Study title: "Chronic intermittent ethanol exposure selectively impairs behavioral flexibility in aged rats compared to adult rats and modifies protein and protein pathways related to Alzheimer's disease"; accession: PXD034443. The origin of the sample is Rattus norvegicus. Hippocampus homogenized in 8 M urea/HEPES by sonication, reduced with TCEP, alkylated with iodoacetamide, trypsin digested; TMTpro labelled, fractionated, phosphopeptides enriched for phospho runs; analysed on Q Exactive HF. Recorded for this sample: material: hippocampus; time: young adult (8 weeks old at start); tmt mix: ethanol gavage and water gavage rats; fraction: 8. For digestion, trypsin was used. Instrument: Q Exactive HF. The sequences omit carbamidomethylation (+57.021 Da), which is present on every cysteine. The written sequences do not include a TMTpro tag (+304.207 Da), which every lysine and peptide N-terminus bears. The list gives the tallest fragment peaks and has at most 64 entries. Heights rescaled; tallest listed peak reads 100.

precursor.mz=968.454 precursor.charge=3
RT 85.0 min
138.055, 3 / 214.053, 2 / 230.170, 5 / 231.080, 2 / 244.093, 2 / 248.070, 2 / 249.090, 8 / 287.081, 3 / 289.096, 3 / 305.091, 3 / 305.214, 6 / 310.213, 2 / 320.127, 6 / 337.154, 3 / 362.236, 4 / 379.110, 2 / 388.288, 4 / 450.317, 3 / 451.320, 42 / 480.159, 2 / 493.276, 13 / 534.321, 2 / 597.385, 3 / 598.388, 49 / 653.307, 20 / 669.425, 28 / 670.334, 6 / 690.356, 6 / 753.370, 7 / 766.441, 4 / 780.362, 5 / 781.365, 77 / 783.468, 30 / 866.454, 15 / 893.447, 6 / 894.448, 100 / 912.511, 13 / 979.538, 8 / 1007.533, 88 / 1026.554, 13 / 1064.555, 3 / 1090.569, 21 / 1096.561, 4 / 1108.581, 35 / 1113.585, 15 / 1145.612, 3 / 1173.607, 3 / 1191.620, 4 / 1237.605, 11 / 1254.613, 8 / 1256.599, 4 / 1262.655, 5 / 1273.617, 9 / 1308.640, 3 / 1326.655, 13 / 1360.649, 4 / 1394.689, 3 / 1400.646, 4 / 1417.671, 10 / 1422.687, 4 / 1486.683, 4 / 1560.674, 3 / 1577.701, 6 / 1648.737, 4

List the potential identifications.
GMCQLITM(ox)ACGSCSNENAFK (99%)

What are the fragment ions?
231.080 internal TM(ox)-18, 244.093 internal NE, 248.070 internal SC, 249.090 internal TM(ox), 287.081 internal CGS-18, 289.096 internal CQ, 305.091 internal CGS, 305.214 whole tag, 320.127 internal TM(ox)A, 362.236 b1, 379.110 internal M(ox)AC, 451.320 y1, 480.159 internal TM(ox)AC, 493.276 b2, 598.388 y2, 653.307 b3, 669.425 y3, 753.370 a4, 766.441 y4-17, 781.365 b4, 783.468 y4, 866.454 a5, 894.448 b5, 912.511 y5, 979.538 a6, 1007.533 b6, 1026.554 y6, 1090.569 b7-18, 1096.561 y7-17, 1108.581 b7, 1113.585 y7, 1191.620 b8-64, 1237.605 b8-18, 1256.599 y8-17, 1262.655 b9-64, 1273.617 y8, 1308.640 b9-18, 1326.655 b9, 1360.649 y9, 1400.646 y10-17, 1417.671 y10, 1422.687 b10-64, 1486.683 b10, 1560.674 y11-17, 1577.701 y11, 1648.737 y12

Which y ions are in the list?
y1, y2, y3, y4, y5, y6, y7, y8, y9, y10, y11 and y12.

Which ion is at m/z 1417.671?
The annotation at m/z 1417.671 is y10, which stands for the last 10 residues (GSCSNENAFK), charge 1+.

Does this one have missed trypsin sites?
None were missed.

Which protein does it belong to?
4-aminobutyrate aminotransferase, mitochondrial (Abat, P50554), residues 154 to 173.